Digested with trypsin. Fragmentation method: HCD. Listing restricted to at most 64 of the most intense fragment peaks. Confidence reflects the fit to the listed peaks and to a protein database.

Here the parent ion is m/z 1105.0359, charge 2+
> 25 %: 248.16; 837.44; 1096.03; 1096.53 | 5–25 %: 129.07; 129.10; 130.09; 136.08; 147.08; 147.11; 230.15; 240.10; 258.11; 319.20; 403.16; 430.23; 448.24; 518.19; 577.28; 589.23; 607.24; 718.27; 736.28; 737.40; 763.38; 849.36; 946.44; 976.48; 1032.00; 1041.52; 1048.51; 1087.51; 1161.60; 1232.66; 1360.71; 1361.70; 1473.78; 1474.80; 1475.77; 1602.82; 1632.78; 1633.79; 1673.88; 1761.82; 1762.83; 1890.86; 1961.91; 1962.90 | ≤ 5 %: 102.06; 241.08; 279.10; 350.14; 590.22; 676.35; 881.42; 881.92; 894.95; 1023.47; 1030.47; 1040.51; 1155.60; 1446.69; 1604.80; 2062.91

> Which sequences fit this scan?
EQYDAELQALRESVEEATK, 0.99

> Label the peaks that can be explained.
102.06 a1 | 129.10 y1-H2O | 130.09 y1-NH3 | 136.08 imm(Y) | 147.11 y1 | 230.15 y2-H2O | 240.10 b2-H2O | 241.08 b2-NH3 | 248.16 y2 | 258.11 b2 | 279.10 internal-YD | 319.20 y3 | 403.16 b3-H2O | 430.23 y4-H2O | 448.24 y4 | 518.19 b4-H2O | 577.28 y5 | 589.23 b5-H2O | 607.24 b5 | 676.35 y6 | 718.27 b6-H2O | 736.28 b6 | 737.40 y13++ | 763.38 y7 | 837.44 y15++ | 849.36 b7 | 881.42 b15++ | 881.92 b15++ isotope | 894.95 y16++ | 976.48 y17++ | 1023.47 b18-NH3++ | 1032.00 b18++ | 1040.51 y18++ | 1096.03 precursor-H2O++ | 1096.53 precursor-NH3++ | 1161.60 y10 | 1232.66 y11 | 1360.71 y12 | 1446.69 b12 | 1473.78 y13 | 1602.82 y14 | 1632.78 b14 | 1633.79 b14 isotope | 1673.88 y15 | 1761.82 b15 | 1762.83 b15 isotope | 1890.86 b16 | 1961.91 b17 | 1962.90 b17 isotope

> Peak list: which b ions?
b2, b5, b6, b7, b12, b14, b15, b16, b17 and b18.

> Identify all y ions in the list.
y1, y2, y3, y4, y5, y6, y7, y10, y11, y12, y13, y14, y15, y16, y17 and y18.

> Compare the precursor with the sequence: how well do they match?
A theoretical m/z of 1105.0346 puts the error at +1.2 ppm.

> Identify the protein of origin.
Cingulin-like protein 1 (CGNL1, Q0VF96), residues 783 to 801.